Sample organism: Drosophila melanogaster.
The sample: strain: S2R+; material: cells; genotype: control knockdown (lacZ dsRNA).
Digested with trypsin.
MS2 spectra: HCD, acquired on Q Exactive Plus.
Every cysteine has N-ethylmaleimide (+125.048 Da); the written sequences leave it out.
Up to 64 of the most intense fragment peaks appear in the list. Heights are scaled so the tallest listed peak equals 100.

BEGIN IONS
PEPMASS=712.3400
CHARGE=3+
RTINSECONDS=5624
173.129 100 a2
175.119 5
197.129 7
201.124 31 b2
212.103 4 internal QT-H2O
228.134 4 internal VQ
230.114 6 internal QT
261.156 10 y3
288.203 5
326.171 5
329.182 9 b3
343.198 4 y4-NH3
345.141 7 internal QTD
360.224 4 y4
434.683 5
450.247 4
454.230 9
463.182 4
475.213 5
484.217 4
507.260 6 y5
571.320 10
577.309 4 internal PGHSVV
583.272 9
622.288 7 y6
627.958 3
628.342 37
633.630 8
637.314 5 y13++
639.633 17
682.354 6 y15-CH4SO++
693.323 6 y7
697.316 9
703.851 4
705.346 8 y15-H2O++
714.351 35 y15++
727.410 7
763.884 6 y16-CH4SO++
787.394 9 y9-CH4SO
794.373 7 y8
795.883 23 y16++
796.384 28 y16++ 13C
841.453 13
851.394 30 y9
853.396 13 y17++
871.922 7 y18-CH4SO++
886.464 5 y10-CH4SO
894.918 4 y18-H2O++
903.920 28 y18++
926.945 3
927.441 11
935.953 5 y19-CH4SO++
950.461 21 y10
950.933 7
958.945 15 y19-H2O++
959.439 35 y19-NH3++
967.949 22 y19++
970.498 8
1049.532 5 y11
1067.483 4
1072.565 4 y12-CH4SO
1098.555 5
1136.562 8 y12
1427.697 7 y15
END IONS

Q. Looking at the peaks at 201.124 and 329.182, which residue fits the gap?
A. Difference 128.058, in line with glutamine (Q) (residue mass 128.059).

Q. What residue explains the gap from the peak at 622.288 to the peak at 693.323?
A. Difference 71.035, in line with alanine (A) (residue mass 71.037).

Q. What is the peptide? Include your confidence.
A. TVQTDYPGHSVVGTADM[Oxidation]VGGK
Match confidence: firm